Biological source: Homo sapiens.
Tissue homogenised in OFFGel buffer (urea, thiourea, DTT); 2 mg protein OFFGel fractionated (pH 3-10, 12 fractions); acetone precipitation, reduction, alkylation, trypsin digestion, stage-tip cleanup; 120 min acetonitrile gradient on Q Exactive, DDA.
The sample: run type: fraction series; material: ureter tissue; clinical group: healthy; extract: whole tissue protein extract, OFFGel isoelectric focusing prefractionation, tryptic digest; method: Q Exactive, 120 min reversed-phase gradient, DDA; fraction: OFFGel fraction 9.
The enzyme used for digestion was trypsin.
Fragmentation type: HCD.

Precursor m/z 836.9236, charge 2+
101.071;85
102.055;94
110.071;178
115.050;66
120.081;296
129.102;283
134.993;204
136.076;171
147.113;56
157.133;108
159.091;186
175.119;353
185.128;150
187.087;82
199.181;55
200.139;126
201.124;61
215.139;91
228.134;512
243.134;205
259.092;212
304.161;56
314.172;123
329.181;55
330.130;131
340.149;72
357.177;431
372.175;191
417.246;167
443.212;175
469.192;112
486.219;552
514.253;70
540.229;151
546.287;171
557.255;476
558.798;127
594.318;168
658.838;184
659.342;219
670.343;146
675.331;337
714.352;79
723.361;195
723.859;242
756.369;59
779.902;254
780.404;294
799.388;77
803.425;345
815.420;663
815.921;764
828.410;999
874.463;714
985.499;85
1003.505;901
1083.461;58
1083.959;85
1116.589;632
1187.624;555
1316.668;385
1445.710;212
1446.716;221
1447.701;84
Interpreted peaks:
mz,ion
175.119,y(1)
304.161,y(2)
417.246,y(3)
546.287,y(4)
675.331,y(5)
803.425,y(6)
874.463,y(7)
1003.505,y(8)
1116.589,y(9)
558.798,y(9)++
1187.624,y(10)
594.318,y(10)++
1316.668,y(11)
658.838,y(11)++
1445.710,y(12)
723.361,y(12)++
779.902,y(13)++
115.050,b(1)
228.134,b(2)
357.177,b(3)
486.219,b(4)
557.255,b(5)
670.343,b(6)
799.388,b(7)
985.499,y(8)-H2O
714.352,y(12)-H2O++
200.139,a(2)
329.181,a(3)
828.410,p-NH3++
157.133,AL-CO internal
185.128,AL internal
215.139,LE-CO internal
243.134,LE internal
259.092,EE internal
314.172,EAL internal
330.130,EEA internal
372.175,LEE internal
443.212,LEEA internal
102.055,Imm-E
659.342,y(11)++ isotope
723.859,y(12)++ isotope
780.404,y(13)++ isotope
1446.716,y(12) isotope
Shortlist:
#1 [+43.0058]-ALEEALEAKEELER (prob. 99%)
Precursor mass error: +0.7 ppm; Intensity explained: 76%; Bond coverage: 13 of 13; Protein match: Myosin-11 (MYH11, P35749)